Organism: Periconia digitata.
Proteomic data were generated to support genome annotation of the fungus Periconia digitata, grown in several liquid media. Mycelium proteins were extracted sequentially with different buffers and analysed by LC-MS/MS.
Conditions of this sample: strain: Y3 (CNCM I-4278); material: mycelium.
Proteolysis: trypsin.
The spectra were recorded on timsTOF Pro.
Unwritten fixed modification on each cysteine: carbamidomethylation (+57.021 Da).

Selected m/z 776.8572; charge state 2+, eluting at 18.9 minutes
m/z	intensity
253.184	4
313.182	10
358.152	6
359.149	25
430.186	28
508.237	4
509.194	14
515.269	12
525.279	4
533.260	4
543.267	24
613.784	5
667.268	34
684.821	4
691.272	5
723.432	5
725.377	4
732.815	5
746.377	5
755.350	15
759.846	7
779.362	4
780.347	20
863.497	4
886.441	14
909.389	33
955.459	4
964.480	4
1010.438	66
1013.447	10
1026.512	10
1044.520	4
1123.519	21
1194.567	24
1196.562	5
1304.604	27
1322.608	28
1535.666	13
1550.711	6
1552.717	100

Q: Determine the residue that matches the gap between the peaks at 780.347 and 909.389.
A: Delta = 129.042; match: glutamate (E) (residue mass 129.043).

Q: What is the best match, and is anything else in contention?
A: TEQAITELSASCDK [99%]

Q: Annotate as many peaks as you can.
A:
internal-QAI	313.182
b3+	359.149
b4+	430.186
y4+	509.194
b5+	543.267
y6+	667.268
b7-H2O+	755.350
y7+	780.347
b8+	886.441
y8+	909.389
b9-H2O+	955.459
y9+	1010.438
b10-H2O+	1026.512
b10+	1044.520
y10+	1123.519
y11+	1194.567
y12-H2O+	1304.604
y12+	1322.608

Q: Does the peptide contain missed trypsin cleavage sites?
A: No site was missed.

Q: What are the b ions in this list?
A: b3, b4, b5, b8 and b10.

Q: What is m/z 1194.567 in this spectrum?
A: The peak at m/z 1194.567 is the ion y11+, which here means the last 11 residues (AITELSASCDK), charge 1+.